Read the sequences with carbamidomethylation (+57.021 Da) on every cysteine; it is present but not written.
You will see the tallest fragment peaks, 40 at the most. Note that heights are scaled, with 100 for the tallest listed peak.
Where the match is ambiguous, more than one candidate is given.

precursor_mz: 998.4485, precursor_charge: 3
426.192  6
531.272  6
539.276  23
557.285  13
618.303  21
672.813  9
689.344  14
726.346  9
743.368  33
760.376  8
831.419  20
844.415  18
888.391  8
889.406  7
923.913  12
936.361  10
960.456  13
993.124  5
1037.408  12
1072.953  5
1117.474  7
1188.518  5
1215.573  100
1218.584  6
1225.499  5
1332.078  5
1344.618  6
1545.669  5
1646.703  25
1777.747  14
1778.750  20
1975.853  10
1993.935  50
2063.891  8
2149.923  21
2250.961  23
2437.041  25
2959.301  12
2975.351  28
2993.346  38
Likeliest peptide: DNLTLWTSSEAETSNEPSAEAAASSEAPK 99%
Elemental formula: C124H193N33O53 | Calculated mass: 2992.3421 Da | Mass error: -6.2 ppm | Bond coverage: 14 of 28 | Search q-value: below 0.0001 | Protein: 14-3-3 domain-containing protein (PDIGIT_LOCUS12876, A0A9W4UN16) | Order not shown by the fragments: D1-L5, E12-N15, P17-A19, S25-K29
Interpreted peaks:
1215.57,y13
743.37,b6
2437.04,y24
539.28,b5-H2O
2250.96,y23
618.30,y6
2149.92,y22
831.42,y9
1778.75,b16
844.42,b7
689.34,y7
557.29,b5
960.46,y10
923.91,y19²⁺
1975.85,y20
672.81,y14²⁺
726.35,b6-NH3
888.39,y18²⁺
760.38,y8
1117.47,y23-NH3²⁺
1344.62,y14
531.27,y5
426.19,b4-H2O

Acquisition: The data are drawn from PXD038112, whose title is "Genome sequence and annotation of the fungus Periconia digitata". Sample from Periconia digitata. Conditions of this sample: strain: Y3 (CNCM I-4278); material: mycelium. Digestion was done with trypsin. For these measurements the instrument was timsTOF Pro.